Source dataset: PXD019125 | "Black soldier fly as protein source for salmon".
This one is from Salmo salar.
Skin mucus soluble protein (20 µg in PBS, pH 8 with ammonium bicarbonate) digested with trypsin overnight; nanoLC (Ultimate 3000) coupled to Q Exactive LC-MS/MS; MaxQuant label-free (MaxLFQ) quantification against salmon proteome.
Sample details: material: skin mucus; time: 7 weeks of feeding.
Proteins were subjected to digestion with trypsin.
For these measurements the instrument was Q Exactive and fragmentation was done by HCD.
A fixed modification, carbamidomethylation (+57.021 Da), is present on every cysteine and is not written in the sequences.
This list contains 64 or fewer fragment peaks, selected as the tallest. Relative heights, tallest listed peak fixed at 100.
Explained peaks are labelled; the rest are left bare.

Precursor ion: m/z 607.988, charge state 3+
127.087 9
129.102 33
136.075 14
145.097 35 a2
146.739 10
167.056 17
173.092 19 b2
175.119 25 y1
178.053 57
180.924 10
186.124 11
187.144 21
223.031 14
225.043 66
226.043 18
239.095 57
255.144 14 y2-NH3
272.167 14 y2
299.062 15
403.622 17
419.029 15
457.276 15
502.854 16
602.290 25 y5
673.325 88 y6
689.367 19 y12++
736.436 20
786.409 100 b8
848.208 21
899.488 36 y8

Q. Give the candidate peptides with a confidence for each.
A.
- ATNSALVEHLIAENSPR [very high]

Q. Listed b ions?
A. b2 and b8.